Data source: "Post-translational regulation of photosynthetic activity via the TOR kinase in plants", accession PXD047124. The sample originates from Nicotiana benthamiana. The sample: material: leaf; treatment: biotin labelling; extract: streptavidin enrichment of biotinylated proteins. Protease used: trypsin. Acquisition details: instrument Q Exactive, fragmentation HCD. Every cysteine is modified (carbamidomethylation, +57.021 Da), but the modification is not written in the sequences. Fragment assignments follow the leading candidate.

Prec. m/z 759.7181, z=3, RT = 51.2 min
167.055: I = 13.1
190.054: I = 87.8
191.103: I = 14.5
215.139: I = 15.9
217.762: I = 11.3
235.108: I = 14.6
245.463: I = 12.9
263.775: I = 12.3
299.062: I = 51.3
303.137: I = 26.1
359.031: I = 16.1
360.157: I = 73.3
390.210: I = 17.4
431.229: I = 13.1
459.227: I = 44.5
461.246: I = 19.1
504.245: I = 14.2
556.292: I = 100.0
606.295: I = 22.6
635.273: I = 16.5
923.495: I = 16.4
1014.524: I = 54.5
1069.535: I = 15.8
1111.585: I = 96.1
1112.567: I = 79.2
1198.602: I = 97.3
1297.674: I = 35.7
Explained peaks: 390.210 [y4], 461.246 [y5], 1014.524 [y10], 1111.585 [y11], 556.292 [y11^2], 1198.602 [y12], 1297.674 [y13], 190.054 [b1], 303.137 [b2], 360.157 [b3], 459.227 [b4], 606.295 [b5], 431.229 [a4], 235.108 [internal FS]
Top candidate: [Acetyl]-M[Oxidation]LGVFSSSIVSPPDELVAAGSR, probability 0.99
Molecular formula: C99H161N25O34S | Error: -1.5 ppm | Intensity explained: 71% | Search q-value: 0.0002 | Order taken from the database: S6-I9, P13-V17, A19-R22